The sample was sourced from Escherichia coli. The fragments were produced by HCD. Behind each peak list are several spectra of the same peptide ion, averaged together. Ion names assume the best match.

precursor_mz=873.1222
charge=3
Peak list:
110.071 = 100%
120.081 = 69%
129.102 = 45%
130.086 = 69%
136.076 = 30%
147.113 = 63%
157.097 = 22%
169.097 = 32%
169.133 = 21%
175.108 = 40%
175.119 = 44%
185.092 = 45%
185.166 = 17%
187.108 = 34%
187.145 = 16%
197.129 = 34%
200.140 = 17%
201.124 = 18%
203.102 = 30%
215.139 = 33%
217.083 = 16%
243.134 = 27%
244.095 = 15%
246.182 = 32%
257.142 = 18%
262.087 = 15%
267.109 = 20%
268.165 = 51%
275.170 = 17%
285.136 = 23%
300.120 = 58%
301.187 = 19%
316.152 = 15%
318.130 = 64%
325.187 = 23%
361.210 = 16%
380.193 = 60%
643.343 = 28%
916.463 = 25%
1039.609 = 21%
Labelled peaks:
147.113  y1+
246.182  y2+
361.210  y3+
1039.609  y9+
243.134  b2+
380.193  b3+
129.102  y1-H2O+
130.086  y1-NH3+
215.139  a2+
325.187  int PLN
110.071  Imm-H
120.081  Imm-F
136.076  Imm-Y
Peptide: IEHFQGALNNGPHYPLNILQDVK
Assignment confidence: 90%
Alternatives: none close
Molecular formula: C119H181N33O34 | Calculated mass: 2616.3449 Da | Matched intensity: 44% | Cleavages seen: 6 of 22 | Order not shown by the fragments: I1-E2, F4-Y14, P15-Q20